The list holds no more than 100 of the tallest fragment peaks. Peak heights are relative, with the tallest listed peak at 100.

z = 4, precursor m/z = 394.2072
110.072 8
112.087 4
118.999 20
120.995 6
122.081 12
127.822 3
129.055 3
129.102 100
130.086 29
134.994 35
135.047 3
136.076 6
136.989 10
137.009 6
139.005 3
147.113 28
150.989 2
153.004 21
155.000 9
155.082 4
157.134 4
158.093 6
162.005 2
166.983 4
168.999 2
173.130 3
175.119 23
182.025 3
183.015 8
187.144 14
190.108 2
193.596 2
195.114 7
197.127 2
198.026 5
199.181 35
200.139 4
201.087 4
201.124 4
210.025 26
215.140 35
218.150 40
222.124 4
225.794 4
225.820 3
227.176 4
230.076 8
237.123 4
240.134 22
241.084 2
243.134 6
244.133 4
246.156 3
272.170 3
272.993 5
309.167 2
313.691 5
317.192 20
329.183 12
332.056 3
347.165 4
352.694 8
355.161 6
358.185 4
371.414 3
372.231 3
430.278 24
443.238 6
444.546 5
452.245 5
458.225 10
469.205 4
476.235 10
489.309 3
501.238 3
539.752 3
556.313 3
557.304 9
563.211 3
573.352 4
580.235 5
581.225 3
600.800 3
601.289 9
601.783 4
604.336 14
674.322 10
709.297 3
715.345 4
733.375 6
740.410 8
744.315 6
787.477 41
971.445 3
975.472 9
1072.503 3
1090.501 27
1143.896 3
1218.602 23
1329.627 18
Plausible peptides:
#1 LLEKDNQEKEEAK: secure
Modifications: none
Intensity explained: 41%
Backbone bonds with an ion: 9 of 12
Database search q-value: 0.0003
Source protein: Acyl-CoA desaturase 1 (OLE1, P21147)
Protein positions: 80-92
Species: Saccharomyces cerevisiae
Order taken from the database: N6-Q7
Ions assigned: y1 = 147.113, y2 = 218.150, y4 = 476.235, y5 = 604.336, y6 = 733.375, y8 = 975.472, y9 = 1090.501, y10 = 1218.602, y11^2+ = 674.322, b2 = 227.176, y1-H2O = 129.102, y1-NH3 = 130.086, y2-H2O = 200.139, y2-NH3 = 201.124, y3-H2O = 329.183, y4-H2O = 458.225, y6-H2O^2+ = 358.185, y9-H2O = 1072.503, y10-H2O^2+ = 600.800, y10-NH3^2+ = 601.289, y11-H2O = 1329.627, a2 = 199.181

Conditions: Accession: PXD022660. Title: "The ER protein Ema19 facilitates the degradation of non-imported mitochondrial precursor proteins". The study's record names Chlamydomonas reinhardtii and Saccharomyces cerevisiae. The sample: material: cell lysate; medium: full medium with 2% glucose; extract: GFP-Trap co-immunoprecipitation, on-bead tryptic digest. Digested with trypsin. The measurements were made on Q Exactive HF. Multiply charged fragments may be listed at their singly charged m/z, since the data were charge-deconvoluted.